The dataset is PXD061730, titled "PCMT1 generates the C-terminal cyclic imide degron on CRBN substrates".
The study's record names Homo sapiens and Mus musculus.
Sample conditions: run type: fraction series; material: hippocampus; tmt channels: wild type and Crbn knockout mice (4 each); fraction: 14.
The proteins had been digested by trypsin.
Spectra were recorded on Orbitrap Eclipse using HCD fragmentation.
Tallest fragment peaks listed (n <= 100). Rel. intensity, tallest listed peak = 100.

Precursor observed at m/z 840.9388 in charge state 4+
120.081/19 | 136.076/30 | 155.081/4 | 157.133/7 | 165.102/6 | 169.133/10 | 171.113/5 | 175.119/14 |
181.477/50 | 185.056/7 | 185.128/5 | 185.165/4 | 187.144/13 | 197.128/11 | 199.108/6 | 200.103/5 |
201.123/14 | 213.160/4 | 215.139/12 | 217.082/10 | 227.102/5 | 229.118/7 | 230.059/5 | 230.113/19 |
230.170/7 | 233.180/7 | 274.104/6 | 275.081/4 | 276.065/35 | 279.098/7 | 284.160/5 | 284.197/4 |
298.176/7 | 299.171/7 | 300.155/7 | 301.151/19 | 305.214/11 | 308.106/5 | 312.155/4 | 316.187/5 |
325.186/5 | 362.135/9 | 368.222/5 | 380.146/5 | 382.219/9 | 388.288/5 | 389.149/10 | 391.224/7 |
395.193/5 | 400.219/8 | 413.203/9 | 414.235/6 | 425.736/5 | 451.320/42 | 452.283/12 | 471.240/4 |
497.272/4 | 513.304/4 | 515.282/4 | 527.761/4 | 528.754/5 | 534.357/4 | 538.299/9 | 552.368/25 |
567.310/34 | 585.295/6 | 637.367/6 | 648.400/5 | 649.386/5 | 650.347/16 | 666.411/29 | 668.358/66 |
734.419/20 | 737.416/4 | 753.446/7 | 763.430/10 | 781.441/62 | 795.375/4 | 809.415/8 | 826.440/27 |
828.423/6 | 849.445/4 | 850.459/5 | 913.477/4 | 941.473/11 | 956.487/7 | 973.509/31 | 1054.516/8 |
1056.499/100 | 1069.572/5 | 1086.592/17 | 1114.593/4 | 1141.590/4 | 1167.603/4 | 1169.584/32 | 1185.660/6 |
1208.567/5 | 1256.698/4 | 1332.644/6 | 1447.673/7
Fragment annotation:
mz,ion
451.320,y1+ +K(tmtpro)
552.368,y2+ +T
666.411,y3+ +N
826.440,y4+ +C(cam)
973.509,y5+ +F
1086.592,y6+ +I
1185.660,y7+ +V
1256.698,y8+ +A
452.283,b1+ +(tmtpro)-F
567.310,b2+ +D
668.358,b3+ +T
781.441,b4+ +L
941.473,b5+ +C(cam)
1056.499,b6+ +D
1169.584,b7+ +L
1332.644,b8+ +Y
1447.673,b9+ +D
534.357,y2-H2O+
648.400,y3-H2O+
649.386,y3-NH3+
809.415,y4-NH3+
956.487,y5-NH3+
1069.572,y6-NH3+
650.347,b3-H2O+
763.430,b4-H2O+
753.446,a4+
913.477,a5+
1141.590,a7+
171.113,internal-AV
185.165,internal-VI-CO
187.144,internal-TL-CO
197.128,internal-TL-H2O
200.103,internal-QA
201.123,internal-DL-CO
213.160,internal-VI
215.139,internal-TL
217.082,internal-DT
229.118,internal-DL
230.113,internal-TQ
275.081,internal-C(cam)N
276.065,internal-C(cam)D
279.098,internal-YD
284.197,internal-AVI
298.176,internal-TLT-H2O
299.171,internal-QAV
301.151,internal-TQA
308.106,internal-FC(cam)
316.187,internal-TLT
362.135,internal-YDT-H2O
380.146,internal-YDT
389.149,internal-LC(cam)D
400.219,internal-TQAV
414.235,internal-ITQA
120.081,immonium F
136.076,immonium Y
305.214,intact tag
Rank 1: (tmtpro)-FDTLC(cam)DLYDTLTITQAVIFC(cam)NTK(tmtpro) (0.99)
Modifications: a TMTpro tag on the N-terminus, carbamidomethylation on C5, carbamidomethylation on C20 and a TMTpro tag on K23 | Elemental formula: C138[13C]14H240N30[15N]4O46S2 | Precursor error: -0.5 ppm | Intensity explained: 74% | Bonds covered: 17 of 22 | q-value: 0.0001